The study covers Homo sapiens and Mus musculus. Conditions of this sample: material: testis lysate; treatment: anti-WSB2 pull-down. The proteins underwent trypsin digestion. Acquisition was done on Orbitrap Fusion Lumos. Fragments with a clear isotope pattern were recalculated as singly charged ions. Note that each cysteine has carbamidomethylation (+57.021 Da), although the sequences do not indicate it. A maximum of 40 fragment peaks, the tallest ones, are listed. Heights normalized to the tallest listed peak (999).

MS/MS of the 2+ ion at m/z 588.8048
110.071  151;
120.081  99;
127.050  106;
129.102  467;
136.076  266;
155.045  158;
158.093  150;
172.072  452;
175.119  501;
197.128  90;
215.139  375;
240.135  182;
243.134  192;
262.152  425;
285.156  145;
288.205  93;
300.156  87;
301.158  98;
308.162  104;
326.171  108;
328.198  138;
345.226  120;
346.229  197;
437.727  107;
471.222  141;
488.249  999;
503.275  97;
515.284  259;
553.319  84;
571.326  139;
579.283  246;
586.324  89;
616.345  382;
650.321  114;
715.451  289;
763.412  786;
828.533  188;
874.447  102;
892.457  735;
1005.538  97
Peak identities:
175.12 → y1
262.15 → y2
488.25 → y4
616.35 → y5
763.41 → y6
892.46 → y7
1005.54 → y8
503.28 → y8^2
172.07 → b2
285.16 → b3
158.09 → y1-NH3
471.22 → y4-NH3
300.16 → y5-NH3^2
874.45 → y7-H2O
437.73 → y7-H2O^2
155.05 → b2-NH3
215.14 → int(IE-CO)
243.13 → int(IE)
120.08 → Imm-F
Possible sequences: {"GNIEFKPESR": "99%"}
Modified residues: none; Molecular formula: C51H81N15O17; Calculated monoisotopic mass: 1175.5935 Da; Mass error: +1.3 ppm; Explained intensity: 63%; Termini: one end was not made by the enzyme; Residues whose order the peaks leave open: G1-N2, P7-E8